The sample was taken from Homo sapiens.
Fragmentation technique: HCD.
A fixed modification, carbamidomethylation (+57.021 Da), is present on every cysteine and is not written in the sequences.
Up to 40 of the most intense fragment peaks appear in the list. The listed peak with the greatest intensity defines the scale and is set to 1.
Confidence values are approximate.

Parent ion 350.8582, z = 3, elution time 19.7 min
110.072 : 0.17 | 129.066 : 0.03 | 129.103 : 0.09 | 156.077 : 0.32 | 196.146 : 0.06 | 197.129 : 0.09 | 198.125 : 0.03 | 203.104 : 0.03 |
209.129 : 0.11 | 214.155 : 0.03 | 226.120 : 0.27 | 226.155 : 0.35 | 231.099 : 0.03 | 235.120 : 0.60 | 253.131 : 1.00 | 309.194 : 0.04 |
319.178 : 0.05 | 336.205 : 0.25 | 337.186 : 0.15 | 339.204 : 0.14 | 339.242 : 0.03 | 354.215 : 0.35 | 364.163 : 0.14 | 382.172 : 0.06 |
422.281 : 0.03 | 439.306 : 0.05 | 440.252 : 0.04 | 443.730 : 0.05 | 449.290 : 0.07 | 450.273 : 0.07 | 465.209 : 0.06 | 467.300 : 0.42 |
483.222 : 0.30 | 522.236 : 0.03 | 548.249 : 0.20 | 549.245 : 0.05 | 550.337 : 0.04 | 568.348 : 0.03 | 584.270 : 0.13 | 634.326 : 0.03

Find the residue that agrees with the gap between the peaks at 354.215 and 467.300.
Subtraction gives 113.085, which matches the residue mass of leucine or isoleucine (L/I) (113.084).

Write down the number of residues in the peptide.
9 residues long.

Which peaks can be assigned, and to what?
110.07  imm H
156.08  y1
198.13  internal-PQ-CO
203.10  internal-TT
209.13  b2-NH3
226.12  internal-PQ
226.16  b2
231.10  internal-TE
235.12  y2-H2O
253.13  y2
336.21  b3-H2O
337.19  b3-NH3
339.20  internal-PQI
354.22  b3
364.16  y3-H2O
382.17  y3
439.31  a4
440.25  internal-PQIT
449.29  b4-H2O
450.27  b4-NH3
465.21  y4-H2O
467.30  b4
483.22  y4
550.34  b5-H2O
568.35  b5
584.27  y5

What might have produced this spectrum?
KPQITTEPH [very high]

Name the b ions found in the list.
b2, b3, b4 and b5.